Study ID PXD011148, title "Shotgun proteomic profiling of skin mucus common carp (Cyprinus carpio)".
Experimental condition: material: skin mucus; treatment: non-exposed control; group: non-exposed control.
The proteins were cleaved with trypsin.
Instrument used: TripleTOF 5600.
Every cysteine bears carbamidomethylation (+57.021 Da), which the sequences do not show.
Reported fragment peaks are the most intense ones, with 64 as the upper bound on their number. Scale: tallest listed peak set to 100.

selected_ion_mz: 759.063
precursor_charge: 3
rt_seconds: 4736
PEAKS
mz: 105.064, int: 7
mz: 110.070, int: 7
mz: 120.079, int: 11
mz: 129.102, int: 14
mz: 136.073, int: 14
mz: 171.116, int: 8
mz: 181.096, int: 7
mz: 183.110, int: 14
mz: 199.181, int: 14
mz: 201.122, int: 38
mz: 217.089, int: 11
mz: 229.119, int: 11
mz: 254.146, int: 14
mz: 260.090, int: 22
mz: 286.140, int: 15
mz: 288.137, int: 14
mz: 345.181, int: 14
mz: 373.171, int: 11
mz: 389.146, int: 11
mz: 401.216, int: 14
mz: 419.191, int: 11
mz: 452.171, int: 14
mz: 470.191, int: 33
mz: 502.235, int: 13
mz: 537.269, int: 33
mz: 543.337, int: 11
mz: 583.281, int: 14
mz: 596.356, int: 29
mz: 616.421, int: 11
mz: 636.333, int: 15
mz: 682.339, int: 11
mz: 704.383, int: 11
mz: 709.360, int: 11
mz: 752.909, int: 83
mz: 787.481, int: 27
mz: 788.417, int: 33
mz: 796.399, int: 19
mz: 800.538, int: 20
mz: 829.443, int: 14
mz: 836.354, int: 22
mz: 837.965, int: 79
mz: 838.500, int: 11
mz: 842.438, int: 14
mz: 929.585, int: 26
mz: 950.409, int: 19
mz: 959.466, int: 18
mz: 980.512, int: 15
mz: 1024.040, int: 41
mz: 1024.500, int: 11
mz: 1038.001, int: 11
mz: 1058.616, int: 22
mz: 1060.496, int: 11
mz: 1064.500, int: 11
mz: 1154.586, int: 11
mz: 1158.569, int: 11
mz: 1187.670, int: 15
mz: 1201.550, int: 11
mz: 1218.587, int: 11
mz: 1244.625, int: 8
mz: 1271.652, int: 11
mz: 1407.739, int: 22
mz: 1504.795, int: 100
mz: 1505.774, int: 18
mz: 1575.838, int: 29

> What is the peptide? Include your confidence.
EVSDGIVAPGYEEEALRILSK
Probability correct: 99%

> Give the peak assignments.
616.42 is y5, 800.54 is y7, 929.59 is y8, 1058.62 is y9, 1187.67 is y10, 1407.74 is y12, 704.38 is y12(2+), 1504.80 is y13, 752.91 is y13(2+), 1575.84 is y14, 788.42 is y14(2+), 837.97 is y15(2+), 980.51 is y18(2+), 1024.04 is y19(2+), 229.12 is b2, 129.10 is y1-H2O, 829.44 is y15-NH3(2+), 470.19 is b5-H2O, 583.28 is b6-H2O, 682.34 is b7-H2O, 201.12 is a2, 260.09 is int(SDG), 286.14 is int(DGI), 373.17 is int(SDGI), 136.07 is immonium Y

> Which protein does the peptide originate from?
Bifunctional purine biosynthesis protein ATIC (A0A8C2ACH3), residues 359 to 379; the same sequence is also encoded elsewhere (other genes: 9).

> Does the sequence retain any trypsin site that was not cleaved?
No cut occurred after R17, so the count is 1.

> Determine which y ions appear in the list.
y5, y7, y8, y9, y10, y12, y13, y14, y15, y18 and y19.